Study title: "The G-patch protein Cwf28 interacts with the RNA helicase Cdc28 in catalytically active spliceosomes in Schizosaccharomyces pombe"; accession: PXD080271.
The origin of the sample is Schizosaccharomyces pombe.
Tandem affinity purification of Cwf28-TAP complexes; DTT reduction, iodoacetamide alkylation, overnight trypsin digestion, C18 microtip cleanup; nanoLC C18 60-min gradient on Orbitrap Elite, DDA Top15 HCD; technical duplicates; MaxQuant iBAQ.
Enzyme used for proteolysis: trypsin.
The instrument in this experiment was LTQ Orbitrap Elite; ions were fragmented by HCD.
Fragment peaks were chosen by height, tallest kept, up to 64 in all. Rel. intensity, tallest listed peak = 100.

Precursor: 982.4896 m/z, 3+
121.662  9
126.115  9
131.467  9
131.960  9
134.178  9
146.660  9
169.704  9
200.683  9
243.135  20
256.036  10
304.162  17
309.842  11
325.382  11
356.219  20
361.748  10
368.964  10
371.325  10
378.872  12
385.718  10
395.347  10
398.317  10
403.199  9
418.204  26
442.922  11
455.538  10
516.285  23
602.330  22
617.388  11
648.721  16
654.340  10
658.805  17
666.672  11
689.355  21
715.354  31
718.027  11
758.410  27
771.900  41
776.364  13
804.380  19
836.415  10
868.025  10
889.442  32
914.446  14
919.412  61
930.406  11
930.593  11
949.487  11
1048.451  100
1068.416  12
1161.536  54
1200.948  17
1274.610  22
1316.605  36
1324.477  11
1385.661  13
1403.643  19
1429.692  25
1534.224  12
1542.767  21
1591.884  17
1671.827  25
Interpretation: ITGMLLEMPNSELLELLEDDSALNER
Certainty: 99%
Elemental formula: C125H209N31O46S2; Theoretical neutral mass: 2944.4409 Da; Matched intensity: 58%; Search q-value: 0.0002; From protein: Polyadenylate-binding protein, cytoplasmic and nuclear (pab1, P31209); Protein positions: 608-633; Taxon: Schizosaccharomyces pombe; Neutral mass: 2944.447 Da; Order taken from the database: I1-M4, L6-E7, P9-E12, A22-L23, E25-R26
Labelled peaks:
121.662  9 unknown
126.115  9 unknown
131.467  9 unknown
131.960  9 unknown
134.178  9 unknown
146.660  9 unknown
169.704  9 unknown
200.683  9 unknown
243.135  20 int(LE)
256.036  10 unknown
304.162  17 y(2)
309.842  11 unknown
325.382  11 unknown
356.219  20 int(LLE)
361.748  10 unknown
368.964  10 unknown
371.325  10 unknown
378.872  12 unknown
385.718  10 unknown
395.347  10 unknown
398.317  10 unknown
403.199  9 b(4)
418.204  26 y(3)
442.922  11 unknown
455.538  10 unknown
516.285  23 b(5)
602.330  22 y(5)
617.388  11 unknown
648.721  16 unknown
654.340  10 int(PNSELL)
658.805  17 unknown
666.672  11 unknown
689.355  21 y(6)
715.354  31 unknown
718.027  11 unknown
758.410  27 b(7)
771.900  41 unknown
776.364  13 unknown
804.380  19 y(7)
836.415  10 unknown
868.025  10 unknown
889.442  32 b(8)
914.446  14 y(16)-H2O++
919.412  61 y(8)
930.406  11 unknown
930.593  11 unknown
949.487  11 unknown
1048.451  100 y(9)
1068.416  12 unknown
1161.536  54 y(10)
1200.948  17 unknown
1274.610  22 y(11)
1316.605  36 b(12)
1324.477  11 unknown
1385.661  13 y(12)-H2O
1403.643  19 y(12)
1429.692  25 b(13)
1534.224  12 unknown
1542.767  21 b(14)
1591.884  17 unknown
1671.827  25 b(15)